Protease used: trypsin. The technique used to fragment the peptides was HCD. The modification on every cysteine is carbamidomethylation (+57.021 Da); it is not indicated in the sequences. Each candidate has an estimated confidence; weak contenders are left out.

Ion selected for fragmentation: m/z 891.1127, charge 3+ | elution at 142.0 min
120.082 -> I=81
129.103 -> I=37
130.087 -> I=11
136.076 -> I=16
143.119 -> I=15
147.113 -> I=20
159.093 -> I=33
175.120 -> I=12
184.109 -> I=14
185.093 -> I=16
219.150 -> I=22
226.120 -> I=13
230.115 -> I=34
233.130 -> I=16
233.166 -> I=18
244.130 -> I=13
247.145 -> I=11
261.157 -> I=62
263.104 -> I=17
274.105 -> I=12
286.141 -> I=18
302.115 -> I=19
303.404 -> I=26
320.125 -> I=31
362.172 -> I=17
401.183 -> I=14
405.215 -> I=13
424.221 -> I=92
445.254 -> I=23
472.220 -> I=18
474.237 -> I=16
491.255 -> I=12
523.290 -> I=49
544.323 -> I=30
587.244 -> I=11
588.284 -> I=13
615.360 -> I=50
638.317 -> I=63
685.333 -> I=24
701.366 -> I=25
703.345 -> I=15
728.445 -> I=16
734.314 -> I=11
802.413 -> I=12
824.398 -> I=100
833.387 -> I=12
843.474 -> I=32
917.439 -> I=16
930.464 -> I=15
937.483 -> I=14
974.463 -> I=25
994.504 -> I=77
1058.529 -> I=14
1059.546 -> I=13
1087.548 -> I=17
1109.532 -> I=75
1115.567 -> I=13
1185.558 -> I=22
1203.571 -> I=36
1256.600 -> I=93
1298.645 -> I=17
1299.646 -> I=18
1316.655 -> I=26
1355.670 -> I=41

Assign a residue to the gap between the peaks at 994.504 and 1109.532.
Subtraction gives 115.028, which matches the residue mass of aspartate (D) (115.027).

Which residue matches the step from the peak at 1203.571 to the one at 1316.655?
Taking the difference yields 113.084, in agreement with leucine or isoleucine (L/I), residue mass 113.084.

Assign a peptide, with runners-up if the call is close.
{"GATPYGGVNLTDGIVFDGLWDVYNK": "almost certain, 99%"}

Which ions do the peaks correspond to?
| m/z | ion |
|---|---|
| 120.082 | imm(F) |
| 129.103 | y1-H2O |
| 130.087 | y1-NH3 |
| 136.076 | imm(Y) |
| 147.113 | y1 |
| 159.093 | imm(W) |
| 219.150 | internal-VF-CO |
| 230.115 | b3 |
| 244.130 | y2-NH3 |
| 247.145 | internal-VF |
| 261.157 | y2 |
| 263.104 | internal-FD |
| 274.105 | internal-TDG |
| 286.141 | internal-DGI |
| 302.115 | internal-WD |
| 320.125 | internal-FDG |
| 362.172 | internal-TPY |
| 401.183 | internal-WDV |
| 424.221 | y3 |
| 472.220 | b5-H2O |
| 474.237 | internal-PYGGV |
| 523.290 | y4 |
| 588.284 | internal-PYGGVN |
| 638.317 | y5 |
| 685.333 | b8-H2O |
| 703.345 | b8 |
| 824.398 | y6 |
| 930.464 | b10 |
| 937.483 | y7 |
| 994.504 | y8 |
| 1109.532 | y9 |
| 1185.558 | b13-H2O |
| 1203.571 | b13 |
| 1256.600 | y10 |
| 1298.645 | b14-H2O |
| 1299.646 | b14-H2O 13C |
| 1316.655 | b14 |
| 1355.670 | y11 |

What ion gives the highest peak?
The peak at m/z 824.398 is assigned to y6, which represents the last 6 residues (WDVYNK), charge 1+.

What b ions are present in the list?
b3, b8, b10, b13 and b14.

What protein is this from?
Acetyl-CoA acetyltransferase 1, isoform A (Acat1, Q9W3N9), residues 149 to 173.

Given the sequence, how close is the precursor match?
The theoretical m/z is 891.1061, which gives an error of +7.4 ppm.